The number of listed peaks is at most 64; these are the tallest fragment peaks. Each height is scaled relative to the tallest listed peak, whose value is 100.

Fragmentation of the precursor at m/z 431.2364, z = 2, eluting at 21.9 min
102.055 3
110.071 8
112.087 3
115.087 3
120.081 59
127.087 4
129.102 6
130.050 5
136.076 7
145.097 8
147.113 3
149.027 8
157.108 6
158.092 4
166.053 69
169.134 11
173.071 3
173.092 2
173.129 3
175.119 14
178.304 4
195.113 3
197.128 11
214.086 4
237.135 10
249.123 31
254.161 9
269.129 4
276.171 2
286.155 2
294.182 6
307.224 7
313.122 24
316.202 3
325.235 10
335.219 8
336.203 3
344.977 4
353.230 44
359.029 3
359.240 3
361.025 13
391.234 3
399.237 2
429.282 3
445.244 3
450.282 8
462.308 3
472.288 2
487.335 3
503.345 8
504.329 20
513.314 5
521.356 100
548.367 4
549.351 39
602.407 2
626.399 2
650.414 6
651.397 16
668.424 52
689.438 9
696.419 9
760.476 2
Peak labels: 166.053: y1+ +M[Oxidation]; 313.122: y2+ +F; 254.161: b2+ +RP; 353.230: b3+ +V; 450.282: b4+ +P; 549.351: b5+ +V; 696.419: b6+ +F; 102.055: y1-CH4SO+; 249.123: y2-CH4SO+; 445.244: y4-CH4SO+; 237.135: b2-NH3+; 335.219: b3-H2O+; 336.203: b3-NH3+; 325.235: a3+; 521.356: a5+; 668.424: a6+; 399.237: parent-CH4SO++; 294.182: int. PVP; 112.087: R-NH3 immonium; 120.081: F immonium
Proposed peptide: RPVPVFM[Oxidation]
ID confidence: 98%
Close rivals: -
Mods: oxidation on M7
Backbone bonds with an ion: 5 of 6
From protein: Transferrin-like domain-containing protein (O3P69_000894, A0AAW0UVA1)
Residues: 320-326
Order not fixed by the main ion series: R1-P2

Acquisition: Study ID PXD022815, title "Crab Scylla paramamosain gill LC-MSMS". Source species: Scylla paramamosain. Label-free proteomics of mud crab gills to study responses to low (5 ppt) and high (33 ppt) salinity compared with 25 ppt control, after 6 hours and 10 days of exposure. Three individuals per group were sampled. Enzymatic digestion was performed using trypsin. Spectra were acquired by HCD fragmentation; the instrument was Orbitrap Fusion Lumos.